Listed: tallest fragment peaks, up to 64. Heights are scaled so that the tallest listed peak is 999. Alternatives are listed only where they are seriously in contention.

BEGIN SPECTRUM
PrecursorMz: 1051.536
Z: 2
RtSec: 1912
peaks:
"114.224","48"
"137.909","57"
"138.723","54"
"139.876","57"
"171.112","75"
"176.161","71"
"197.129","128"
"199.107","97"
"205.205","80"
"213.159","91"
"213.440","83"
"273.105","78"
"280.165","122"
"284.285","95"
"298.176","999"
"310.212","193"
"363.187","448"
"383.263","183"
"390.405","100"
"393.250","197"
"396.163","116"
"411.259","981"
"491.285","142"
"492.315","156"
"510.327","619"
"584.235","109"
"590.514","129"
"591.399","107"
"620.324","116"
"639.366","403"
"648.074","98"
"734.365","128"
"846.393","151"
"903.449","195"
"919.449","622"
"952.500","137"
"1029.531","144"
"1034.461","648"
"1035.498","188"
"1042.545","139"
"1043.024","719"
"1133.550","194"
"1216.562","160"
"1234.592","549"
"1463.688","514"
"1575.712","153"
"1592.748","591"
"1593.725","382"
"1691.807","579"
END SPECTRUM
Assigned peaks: 171.112 a2, 197.129 internal-PV, 199.107 b2, 213.159 internal-VL, 280.165 b3-H2O, 298.176 b3, 310.212 internal-PVL, 363.187 y3, 383.263 a4, 393.250 b4-H2O, 411.259 b4, 491.285 y4, 492.315 b5-H2O, 510.327 b5, 620.324 y5, 639.366 b6, 734.365 y6, 846.393 y15++, 919.449 y8, 952.500 y17++, 1034.461 y9, 1042.545 parent-H2O++, 1043.024 parent-NH3++, 1133.550 y10, 1216.562 y11-H2O, 1234.592 y11, 1463.688 y13, 1575.712 y14-NH3, 1592.748 y14, 1691.807 y15
Assignment: TPVLVETQTVDNANEKSEK
Match confidence: 99%
Chemical formula: C88H148N24O35; Protein: IQ domain-containing protein F1 (IQCF1, Q8N6M8); Protein positions: 39-57; Protein's organism: Homo sapiens; Order not shown by the fragments: T1-P2, T7-Q8, N12-A13, S17-K19

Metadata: The sample under study is from Homo sapiens. The protease used was trypsin. Note that fragmentation was by HCD.